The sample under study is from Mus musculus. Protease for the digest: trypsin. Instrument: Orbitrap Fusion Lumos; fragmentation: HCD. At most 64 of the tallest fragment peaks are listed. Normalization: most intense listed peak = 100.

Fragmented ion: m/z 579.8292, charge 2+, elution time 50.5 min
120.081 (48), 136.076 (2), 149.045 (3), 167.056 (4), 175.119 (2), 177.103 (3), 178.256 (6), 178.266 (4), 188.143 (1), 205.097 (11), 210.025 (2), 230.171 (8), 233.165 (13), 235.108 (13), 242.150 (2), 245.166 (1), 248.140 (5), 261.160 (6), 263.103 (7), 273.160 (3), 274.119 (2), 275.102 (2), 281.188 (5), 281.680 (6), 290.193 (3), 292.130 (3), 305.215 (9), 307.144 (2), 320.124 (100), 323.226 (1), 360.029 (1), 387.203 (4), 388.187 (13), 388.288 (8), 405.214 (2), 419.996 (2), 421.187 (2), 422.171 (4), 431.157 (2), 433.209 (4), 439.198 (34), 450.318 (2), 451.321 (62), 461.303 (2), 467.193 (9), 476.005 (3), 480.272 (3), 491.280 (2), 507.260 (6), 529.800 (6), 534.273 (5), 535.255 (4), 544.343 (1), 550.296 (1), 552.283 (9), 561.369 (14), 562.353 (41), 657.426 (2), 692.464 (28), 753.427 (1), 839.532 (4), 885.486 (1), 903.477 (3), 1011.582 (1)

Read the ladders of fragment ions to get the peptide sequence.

The uncharged mass of the precursor at m/z 579.8292 (2+) is 1157.644 Da.

The y ladder begins at 19.018 (water plus a proton) and is read from the C-terminus:
y1 451.321: +432.303 = K(+304.21)
y3 692.464: +241.143 = a gap (could be L/I + Q, in either order)
y4 839.532: +147.068 = F
y6 1011.582: +172.050 = a gap (could be D + G, in either order)
Beyond the last y ion, up to the whole peptide (MH+): 147.07 = F

b series read N-terminus first; origin at a proton (1.007):
b2 205.097: +204.090 = a gap (could be F + G, in either order)
b3 320.124: +115.027 = D
b4 467.193: +147.069 = F
Gap between the last b ion and the whole peptide (MH+, less water): 673.45 = unidentified residues

Joining the ladders at b 205.097 and y 1011.582: 57.02 = G

Result: FGDF<gap 241.143>K[+304.2071], incomplete where a mass is shown.

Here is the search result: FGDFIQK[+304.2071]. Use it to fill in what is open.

The gap of 241.143 is IQ, calculated 241.143.
Total: 1157.641 Da calculated, 1157.644 Da from the precursor.

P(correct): 0.90
Fragment annotation: [(451.321, "y(1)"), (692.464, "y(3)"), (839.532, "y(4)"), (1011.582, "y(6)"), (205.097, "b(2)"), (320.124, "b(3)"), (467.193, "b(4)"), (561.369, "y(2)-H2O"), (562.353, "y(2)-NH3"), (177.103, "a(2)"), (292.130, "a(3)"), (439.198, "a(4)"), (233.165, "int. FI-CO"), (235.108, "int. DF-CO"), (242.150, "int. IQ"), (261.160, "int. FI"), (263.103, "int. DF"), (433.209, "int. GDFI"), (120.081, "F immonium"), (305.215, "whole tag")]